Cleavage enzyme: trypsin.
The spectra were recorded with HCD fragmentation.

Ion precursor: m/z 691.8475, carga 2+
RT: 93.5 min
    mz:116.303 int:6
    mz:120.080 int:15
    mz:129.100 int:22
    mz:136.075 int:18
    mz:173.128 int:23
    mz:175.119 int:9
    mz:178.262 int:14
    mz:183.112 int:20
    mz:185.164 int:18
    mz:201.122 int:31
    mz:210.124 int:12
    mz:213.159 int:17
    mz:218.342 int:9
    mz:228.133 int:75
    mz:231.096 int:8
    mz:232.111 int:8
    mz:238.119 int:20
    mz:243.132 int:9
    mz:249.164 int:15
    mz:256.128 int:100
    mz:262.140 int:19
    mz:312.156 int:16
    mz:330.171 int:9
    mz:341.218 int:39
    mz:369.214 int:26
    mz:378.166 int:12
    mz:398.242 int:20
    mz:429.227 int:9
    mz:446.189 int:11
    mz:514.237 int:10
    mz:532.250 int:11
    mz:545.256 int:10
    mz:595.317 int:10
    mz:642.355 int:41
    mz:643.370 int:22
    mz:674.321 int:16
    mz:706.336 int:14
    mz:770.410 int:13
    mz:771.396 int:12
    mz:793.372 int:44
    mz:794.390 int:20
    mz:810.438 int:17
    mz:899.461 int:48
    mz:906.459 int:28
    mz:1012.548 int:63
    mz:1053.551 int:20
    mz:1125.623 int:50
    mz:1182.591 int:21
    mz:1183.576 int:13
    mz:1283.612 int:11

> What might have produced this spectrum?
VTEFLSMELAKD
Certainty: 99%

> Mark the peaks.
ion	m/z
y7	793.37
b2	201.12
y8	906.46
a2	173.13
y10	1182.59
b2-H2O	183.11
y2	262.14
b3-H2O	312.16
imm F	120.08
y6	706.34
int. TEF	378.17
y11	1283.61
b3	330.17
y4-NH3	429.23

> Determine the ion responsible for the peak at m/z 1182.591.
The peak at m/z 1182.591 comes from y10, that is, the last 10 residues (EFLSMELAKD), charge 1+.

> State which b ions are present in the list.
b2 and b3.